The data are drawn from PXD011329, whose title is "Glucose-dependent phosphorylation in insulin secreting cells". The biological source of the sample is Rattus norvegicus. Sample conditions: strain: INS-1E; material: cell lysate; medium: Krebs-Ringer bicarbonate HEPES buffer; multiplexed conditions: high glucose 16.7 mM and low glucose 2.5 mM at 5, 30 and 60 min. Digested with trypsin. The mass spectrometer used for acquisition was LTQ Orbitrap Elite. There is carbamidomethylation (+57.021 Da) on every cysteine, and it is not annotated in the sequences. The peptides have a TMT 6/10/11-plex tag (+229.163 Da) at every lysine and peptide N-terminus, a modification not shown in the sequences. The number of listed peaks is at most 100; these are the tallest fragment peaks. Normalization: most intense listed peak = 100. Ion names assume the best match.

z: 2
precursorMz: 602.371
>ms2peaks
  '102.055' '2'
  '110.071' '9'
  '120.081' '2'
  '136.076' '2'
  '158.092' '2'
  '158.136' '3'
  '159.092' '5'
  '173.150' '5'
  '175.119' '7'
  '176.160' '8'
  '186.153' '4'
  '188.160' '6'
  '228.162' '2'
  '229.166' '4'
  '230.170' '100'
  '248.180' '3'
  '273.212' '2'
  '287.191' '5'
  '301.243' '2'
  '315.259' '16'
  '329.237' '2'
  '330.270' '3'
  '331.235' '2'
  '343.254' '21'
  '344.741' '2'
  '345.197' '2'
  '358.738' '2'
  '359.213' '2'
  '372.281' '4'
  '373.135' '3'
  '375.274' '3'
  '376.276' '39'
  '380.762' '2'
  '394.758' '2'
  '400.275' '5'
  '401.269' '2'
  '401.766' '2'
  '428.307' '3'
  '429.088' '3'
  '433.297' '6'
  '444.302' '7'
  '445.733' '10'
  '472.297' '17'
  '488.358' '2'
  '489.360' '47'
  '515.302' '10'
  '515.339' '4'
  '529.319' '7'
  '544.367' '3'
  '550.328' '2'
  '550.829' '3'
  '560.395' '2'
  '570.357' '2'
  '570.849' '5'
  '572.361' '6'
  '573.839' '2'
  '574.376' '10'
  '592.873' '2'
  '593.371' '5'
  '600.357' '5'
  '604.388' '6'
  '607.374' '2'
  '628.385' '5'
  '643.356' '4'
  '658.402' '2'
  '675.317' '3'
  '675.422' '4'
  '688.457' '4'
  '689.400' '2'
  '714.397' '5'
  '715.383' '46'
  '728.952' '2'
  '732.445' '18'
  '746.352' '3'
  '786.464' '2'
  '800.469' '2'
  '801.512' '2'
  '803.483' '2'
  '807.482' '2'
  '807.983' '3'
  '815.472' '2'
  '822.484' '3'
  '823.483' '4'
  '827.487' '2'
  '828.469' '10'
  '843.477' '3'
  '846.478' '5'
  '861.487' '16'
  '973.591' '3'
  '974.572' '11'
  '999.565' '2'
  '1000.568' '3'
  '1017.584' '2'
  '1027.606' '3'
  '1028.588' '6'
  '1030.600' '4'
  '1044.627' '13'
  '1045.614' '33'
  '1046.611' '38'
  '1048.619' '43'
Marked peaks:
376.28 → y1 +K
489.36 → y2 +I
604.39 → y3 +D
675.42 → y4 +A
732.45 → y5 +G
861.49 → y6 +E
343.25 → b1 +L
472.30 → b2 +E
529.32 → b3 +G
600.36 → b4 +A
715.38 → b5 +D
828.47 → b6 +I
658.40 → y4-NH3
843.48 → y6-H2O
315.26 → a1
444.30 → a2
572.36 → a4
800.47 → a6
593.37 → precursor-H2O++
373.14 → internal EGAD
102.06 → imm(E)
230.17 → tag ion
Suggested sequence: LEGADIK
Confidence: 99%
Mods: only the fixed ones
Chemical formula: C48[13C]8H96N10[15N]2O16
Theoretical neutral mass: 1202.7276 Da
Cleavages seen: 6 of 6
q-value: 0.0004
Precursor neutral mass: 1202.727 Da
Order not fixed by the main ion series: none